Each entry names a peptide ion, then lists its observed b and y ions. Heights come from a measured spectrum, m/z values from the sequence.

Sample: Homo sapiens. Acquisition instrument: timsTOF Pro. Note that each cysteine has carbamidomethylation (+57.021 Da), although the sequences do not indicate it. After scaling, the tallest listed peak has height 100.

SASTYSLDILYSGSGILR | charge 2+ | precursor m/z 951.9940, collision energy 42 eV
246.1084 = 12 (b3); 288.2030 = 12 (y2); 347.1561 = 12 (b4); 401.2871 = 27 (y3); 458.3085 = 18 (y4); 510.2195 = 41 (b5); 545.3406 = 38 (y5); 597.2515 = 23 (b6); 602.3621 = 31 (y6); 689.3940 = 100 (y7)
710.3356 = 9 (b7); 825.3625 = 54 (b8); 852.4574 = 99 (y8); 938.4465 = 7 (b9); 965.5414 = 97 (y9); 1051.5306 = 16 (b10); 1078.6255 = 15 (y10); 1193.6525 = 14 (y11); 1214.5940 = 7 (b11); 1301.6260 = 6 (b12)
1306.7366 = 19 (y12); 1393.7686 = 22 (y13); 1556.8319 = 12 (y14); 1657.8795 = 2 (y15)

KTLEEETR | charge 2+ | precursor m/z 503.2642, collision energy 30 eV
405.2092 = 47 (y3); 534.2518 = 100 (y4); 663.2944 = 66 (y5); 776.3785 = 46 (y6); 831.4094 = 52 (b7); 877.4261 = 53 (y7)

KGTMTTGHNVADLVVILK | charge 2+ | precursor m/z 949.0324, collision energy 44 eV
373.2809 = 100 (y3); 472.3493 = 90 (y4); 684.5018 = 99 (y6); 928.4305 = 52 (b9); 969.6343 = 100 (y9); 1027.4989 = 63 (b10); 1326.6471 = 76 (b13)

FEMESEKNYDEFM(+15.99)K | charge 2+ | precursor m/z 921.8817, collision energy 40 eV
537.2014 = 100 (b4); 570.2592 = 41 (y4); 624.2334 = 52 (b5); 685.2861 = 8 (y5); 753.2760 = 50 (b6); 881.3710 = 49 (b7); 962.3924 = 59 (y7); 1549.6151 = 36 (b12)

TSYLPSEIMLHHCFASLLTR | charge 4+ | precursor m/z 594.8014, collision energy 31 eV
502.3347 = 32 (y4); 552.7845 = 45 (y9++); 589.3668 = 100 (y5); 621.3140 = 79 (y10++); 660.4039 = 92 (y6); 677.8561 = 54 (y11++); 743.3763 = 53 (y12++); 799.9183 = 75 (y13++); 807.4723 = 26 (y7); 864.4396 = 12 (y14++)
907.9556 = 99 (y15++); 956.4821 = 77 (y16++); 967.5030 = 90 (y8); 1104.5619 = 8 (y9); 1354.7048 = 20 (y11)

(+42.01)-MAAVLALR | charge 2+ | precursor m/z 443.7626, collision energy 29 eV
288.2030 = 31 (y2); 359.2401 = 56 (y3); 415.2010 = 97 (b4); 472.3242 = 73 (y4); 528.2850 = 51 (b5); 599.3221 = 100 (b6); 712.4062 = 61 (b7)

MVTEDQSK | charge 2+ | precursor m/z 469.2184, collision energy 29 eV
362.2034 = 97 (y3); 477.2303 = 65 (y4); 576.2334 = 100 (b5); 606.2729 = 46 (y5); 704.2920 = 32 (b6); 707.3206 = 75 (y6); 806.3890 = 35 (y7)

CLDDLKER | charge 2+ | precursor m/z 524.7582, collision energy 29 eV
389.1489 = 97 (b3); 432.2565 = 38 (y3); 504.1759 = 36 (b4); 545.3406 = 74 (y4); 660.3675 = 100 (y5)

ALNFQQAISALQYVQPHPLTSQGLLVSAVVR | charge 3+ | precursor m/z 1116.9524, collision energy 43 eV
446.2398 = 100 (b4); 773.3940 = 50 (b7); 837.4885 = 61 (y16++); 886.4781 = 56 (b8); 1060.5680 = 58 (b19++); 1188.6736 = 55 (y22++)